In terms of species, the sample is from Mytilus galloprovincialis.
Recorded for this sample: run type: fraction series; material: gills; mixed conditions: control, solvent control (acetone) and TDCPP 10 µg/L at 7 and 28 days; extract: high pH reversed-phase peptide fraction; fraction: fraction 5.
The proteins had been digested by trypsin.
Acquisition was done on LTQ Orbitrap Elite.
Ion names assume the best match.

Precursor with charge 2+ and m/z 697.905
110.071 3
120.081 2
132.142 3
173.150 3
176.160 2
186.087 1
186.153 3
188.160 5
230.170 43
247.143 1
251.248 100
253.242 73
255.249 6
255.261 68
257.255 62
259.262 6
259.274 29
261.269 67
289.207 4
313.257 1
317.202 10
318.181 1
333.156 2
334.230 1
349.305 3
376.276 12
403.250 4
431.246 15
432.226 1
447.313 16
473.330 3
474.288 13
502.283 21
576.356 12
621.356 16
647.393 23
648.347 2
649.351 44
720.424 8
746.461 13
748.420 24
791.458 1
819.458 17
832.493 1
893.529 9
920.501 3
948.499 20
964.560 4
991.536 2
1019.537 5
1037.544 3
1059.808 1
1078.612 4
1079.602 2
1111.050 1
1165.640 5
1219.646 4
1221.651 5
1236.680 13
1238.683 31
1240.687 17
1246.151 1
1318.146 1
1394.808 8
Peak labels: 120.081: immonium F; 230.170: intact tag; 289.207: a1; 317.202: b1; 318.181: int. AFV; 333.156: int. NAF; 376.276: y1; 403.250: a2; 431.246: b2; 432.226: int. NAFV; 447.313: y2; 474.288: a3; 502.283: b3; 576.356: y3; 621.356: a4; 647.393: y4; 649.351: b4; 720.424: a5; 746.461: y5; 748.420: b5; 791.458: a6; 819.458: b6; 893.529: y6; 920.501: a7; 948.499: b7; 964.560: y7; 991.536: a8; 1019.537: b8; 1078.612: y8; 1394.808: precursor
Possible identities:
1. (+229.16)-SNAFVAEAK(+229.16) 99%
Elemental formula: C57[13C]8H105N13[15N]2O18; Calculated monoisotopic mass: 1393.7971 Da; Matched intensity: 40%; Bonds covered: 8 of 8; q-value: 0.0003; Protein: Malate dehydrogenase (MGAL_10B042068, A0A8B6C2Y2); Location: 181-189; Residues the ladder does not order: none